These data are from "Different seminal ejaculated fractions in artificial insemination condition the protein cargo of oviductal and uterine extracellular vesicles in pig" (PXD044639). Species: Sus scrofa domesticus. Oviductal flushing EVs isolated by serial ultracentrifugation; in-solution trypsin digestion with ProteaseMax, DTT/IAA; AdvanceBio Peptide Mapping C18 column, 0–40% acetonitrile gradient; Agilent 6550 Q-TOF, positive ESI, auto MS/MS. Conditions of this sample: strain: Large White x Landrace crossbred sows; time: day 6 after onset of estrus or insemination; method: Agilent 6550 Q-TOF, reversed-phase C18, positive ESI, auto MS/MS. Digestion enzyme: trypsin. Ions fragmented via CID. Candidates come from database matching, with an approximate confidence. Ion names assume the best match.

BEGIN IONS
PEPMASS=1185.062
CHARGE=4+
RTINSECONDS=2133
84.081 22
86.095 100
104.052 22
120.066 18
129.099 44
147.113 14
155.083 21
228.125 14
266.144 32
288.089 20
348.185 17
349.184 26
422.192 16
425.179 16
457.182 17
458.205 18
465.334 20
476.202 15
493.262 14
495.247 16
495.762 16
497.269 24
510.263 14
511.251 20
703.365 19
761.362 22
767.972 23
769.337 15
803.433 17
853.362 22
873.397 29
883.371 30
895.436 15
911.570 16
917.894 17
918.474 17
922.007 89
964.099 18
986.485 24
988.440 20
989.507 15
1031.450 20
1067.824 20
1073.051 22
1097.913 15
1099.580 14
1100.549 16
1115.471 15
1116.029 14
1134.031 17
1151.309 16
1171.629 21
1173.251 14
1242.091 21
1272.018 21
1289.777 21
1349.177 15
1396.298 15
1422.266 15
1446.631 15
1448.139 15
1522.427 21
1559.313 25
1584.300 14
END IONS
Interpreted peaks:
84.081 → imm. K-NH3
86.095 → imm. L/I
104.052 → imm. M
147.113 → y(1)
348.185 → y(3)
511.251 → y(4)
873.397 → y(7)
986.485 → y(8)
1099.580 → y(9)
1100.549 → y(19)²⁺
What it could be:
- (ac)-PEETQTQDQPMEEEEVETFAFQAEIAQLM(ox)SLIINTFYSNK: 0.40
- (ac)-PEETQTQDQPM(ox)EEEEVETFAFQAEIAQLMSLIINTFYSNK: 0.20